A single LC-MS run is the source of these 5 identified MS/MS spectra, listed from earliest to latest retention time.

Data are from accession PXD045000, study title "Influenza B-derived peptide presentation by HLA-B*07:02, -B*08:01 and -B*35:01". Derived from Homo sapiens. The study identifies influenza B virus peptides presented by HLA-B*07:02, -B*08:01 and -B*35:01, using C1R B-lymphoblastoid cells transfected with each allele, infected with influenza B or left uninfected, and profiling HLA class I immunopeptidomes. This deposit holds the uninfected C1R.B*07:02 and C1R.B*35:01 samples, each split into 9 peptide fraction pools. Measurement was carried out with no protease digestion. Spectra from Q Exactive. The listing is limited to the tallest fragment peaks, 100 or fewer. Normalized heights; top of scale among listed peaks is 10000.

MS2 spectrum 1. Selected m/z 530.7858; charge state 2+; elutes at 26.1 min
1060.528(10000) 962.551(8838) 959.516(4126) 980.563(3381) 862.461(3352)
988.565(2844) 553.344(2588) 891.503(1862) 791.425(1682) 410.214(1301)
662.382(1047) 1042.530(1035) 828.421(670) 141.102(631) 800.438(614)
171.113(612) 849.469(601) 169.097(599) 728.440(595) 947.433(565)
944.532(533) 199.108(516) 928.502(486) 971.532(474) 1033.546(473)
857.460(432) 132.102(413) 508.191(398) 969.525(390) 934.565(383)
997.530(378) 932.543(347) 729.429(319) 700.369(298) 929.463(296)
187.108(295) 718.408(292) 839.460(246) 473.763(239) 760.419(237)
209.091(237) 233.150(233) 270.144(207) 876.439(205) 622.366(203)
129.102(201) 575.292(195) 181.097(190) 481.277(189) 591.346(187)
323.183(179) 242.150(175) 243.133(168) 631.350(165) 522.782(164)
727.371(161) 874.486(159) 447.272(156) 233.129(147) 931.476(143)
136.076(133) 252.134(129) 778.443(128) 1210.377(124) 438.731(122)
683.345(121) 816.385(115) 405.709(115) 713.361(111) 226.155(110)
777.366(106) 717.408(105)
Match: TPAEARTTTL (secure, 99%)
Fragment assignments:
y1 132.102
a2 171.113
b2-H2O 181.097
b2 199.108
y2 233.150
a3 242.150
b3-H2O 252.134
b3 270.144
y6-NH3++ 323.183
b8-H2O++ 405.709
y5 591.346
y6 662.382
b7 727.371
y7 791.425
b8 828.421
y8 862.461
b9 929.463
y9 959.516
Probable co-eluting peptide: APYSRPKQL, charge 2, m/z 530.30; its peaks: b2 169.097, b5 575.292, y6 728.440, b7 800.438, y7 891.503, b8 928.502

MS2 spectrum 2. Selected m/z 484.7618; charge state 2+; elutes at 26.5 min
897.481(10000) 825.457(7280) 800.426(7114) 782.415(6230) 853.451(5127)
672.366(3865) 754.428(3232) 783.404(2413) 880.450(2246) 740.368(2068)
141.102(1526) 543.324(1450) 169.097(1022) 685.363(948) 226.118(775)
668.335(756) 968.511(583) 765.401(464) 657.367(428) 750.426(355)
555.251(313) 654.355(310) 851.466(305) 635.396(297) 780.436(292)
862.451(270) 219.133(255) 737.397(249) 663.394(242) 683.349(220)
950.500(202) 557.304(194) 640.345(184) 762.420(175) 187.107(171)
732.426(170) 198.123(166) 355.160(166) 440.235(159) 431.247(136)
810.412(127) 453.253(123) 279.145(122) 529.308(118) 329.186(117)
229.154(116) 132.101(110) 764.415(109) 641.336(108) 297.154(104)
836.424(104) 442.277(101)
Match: APQETRGIP (secure, 99%)
Fragment assignments:
a2 141.102
b2 169.097
internal-PQ-CO 198.123
internal-PQ 226.118
y2 229.154
b3-H2O 279.145
b3 297.154
internal-PQE 355.160
y8-H2O++ 440.235
y4 442.277
y5 543.324
y6-H2O 654.355
y6 672.366
b6 683.349
b7 740.368
y7-H2O 782.415
y7-NH3 783.404
y7 800.426
a8 825.457
b8-NH3 836.424
b8 853.451
y8-NH3 880.450
y8 897.481
prec 968.511

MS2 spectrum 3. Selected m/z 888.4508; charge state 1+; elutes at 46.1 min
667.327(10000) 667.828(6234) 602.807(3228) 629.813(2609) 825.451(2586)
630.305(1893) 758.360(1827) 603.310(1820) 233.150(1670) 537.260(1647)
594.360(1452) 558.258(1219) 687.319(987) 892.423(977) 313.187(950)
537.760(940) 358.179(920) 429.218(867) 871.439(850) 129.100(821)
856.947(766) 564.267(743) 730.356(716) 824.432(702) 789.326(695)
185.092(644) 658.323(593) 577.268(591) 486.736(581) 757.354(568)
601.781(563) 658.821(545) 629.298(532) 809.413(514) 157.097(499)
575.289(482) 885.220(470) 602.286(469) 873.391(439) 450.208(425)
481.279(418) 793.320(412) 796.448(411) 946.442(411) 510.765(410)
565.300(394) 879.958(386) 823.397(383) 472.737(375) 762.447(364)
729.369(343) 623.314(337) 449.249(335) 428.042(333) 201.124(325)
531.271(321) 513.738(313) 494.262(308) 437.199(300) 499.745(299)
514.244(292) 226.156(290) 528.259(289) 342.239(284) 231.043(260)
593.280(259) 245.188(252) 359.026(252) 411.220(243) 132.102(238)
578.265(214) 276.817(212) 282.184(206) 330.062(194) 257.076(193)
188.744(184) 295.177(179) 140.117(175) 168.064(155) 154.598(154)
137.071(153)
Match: M(ox)PLAEAGAL (probable, 90%)
Fragment assignments:
y1 132.102
y4-H2O 313.187
b3 358.179
b4 429.218
b5-CH4SO 494.262
y6 531.271
b5 558.258
b6-CH4SO 565.300
b6 629.298
b8 757.354

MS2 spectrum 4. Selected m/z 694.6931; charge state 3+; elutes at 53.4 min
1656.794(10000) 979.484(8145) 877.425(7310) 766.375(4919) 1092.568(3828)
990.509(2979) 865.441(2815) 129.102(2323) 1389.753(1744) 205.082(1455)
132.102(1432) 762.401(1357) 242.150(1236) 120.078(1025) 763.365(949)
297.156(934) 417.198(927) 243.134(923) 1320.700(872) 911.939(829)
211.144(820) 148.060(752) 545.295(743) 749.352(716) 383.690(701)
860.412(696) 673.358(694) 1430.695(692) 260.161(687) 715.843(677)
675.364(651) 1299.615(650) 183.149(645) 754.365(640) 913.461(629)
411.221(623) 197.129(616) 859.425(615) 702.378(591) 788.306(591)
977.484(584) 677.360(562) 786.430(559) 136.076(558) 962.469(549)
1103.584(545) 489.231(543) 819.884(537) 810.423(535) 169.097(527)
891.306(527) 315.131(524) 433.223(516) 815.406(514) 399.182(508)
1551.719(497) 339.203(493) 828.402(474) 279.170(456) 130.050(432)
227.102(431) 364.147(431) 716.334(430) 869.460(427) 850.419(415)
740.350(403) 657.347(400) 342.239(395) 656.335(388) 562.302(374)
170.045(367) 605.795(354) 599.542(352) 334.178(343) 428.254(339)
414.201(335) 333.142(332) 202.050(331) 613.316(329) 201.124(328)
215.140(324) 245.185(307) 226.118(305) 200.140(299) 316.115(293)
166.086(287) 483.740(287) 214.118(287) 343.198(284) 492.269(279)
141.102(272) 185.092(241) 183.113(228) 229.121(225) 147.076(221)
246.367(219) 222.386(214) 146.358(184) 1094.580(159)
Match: IPQPSNEVNLLDSKTIQGE (secure, 99%)
Fragment assignments:
y1-H2O 130.050
y1 148.060
a2 183.149
internal-PS 185.092
internal-TI-H2O 197.129
y2 205.082
b2 211.144
internal-VN 214.118
internal-TI 215.140
internal-PQ 226.118
internal-IQ 242.150
y3-H2O 315.131
y3-NH3 316.115
y3 333.142
b3 339.203
internal-TIQ 343.198
y6 675.364
b7-NH3 749.352
y7 762.401
b7 766.375
b15-NH3++ 810.423
y15-NH3++ 815.406
b8 865.441
y8 877.425
b9 979.484
y9 990.509
b10 1092.568
y10 1103.584

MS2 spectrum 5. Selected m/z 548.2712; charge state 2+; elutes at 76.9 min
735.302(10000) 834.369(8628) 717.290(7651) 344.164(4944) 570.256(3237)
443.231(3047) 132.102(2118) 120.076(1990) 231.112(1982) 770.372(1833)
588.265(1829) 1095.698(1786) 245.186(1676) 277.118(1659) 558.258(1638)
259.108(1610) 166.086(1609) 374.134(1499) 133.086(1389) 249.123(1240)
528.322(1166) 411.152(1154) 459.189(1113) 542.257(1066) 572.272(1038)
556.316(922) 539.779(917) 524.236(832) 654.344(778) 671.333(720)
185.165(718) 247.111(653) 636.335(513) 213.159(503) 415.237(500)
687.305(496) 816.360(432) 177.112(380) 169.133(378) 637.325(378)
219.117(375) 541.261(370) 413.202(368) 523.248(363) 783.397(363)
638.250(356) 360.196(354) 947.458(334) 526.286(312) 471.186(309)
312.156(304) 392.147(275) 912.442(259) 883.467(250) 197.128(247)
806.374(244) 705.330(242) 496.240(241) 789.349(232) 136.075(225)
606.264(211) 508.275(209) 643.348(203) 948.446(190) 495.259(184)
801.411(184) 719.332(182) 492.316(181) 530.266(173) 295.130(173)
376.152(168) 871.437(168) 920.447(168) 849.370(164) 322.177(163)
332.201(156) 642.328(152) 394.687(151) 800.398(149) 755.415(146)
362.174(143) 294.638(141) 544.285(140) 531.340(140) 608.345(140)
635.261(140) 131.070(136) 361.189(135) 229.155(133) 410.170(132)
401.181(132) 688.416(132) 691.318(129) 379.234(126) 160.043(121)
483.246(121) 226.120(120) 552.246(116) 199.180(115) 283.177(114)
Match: QPSDLIFEF (probable, 90%)
Fragment assignments:
y1 166.086
b2 226.120
y2-H2O 277.118
y2 295.130
b4-H2O 410.170
b4-NH3 411.152
b5-H2O 523.248
b5-NH3 524.236
b5 541.261
b6-H2O 636.335
b6-NH3 637.325
b6 654.344
y6 783.397
b7 801.411
b8-H2O 912.442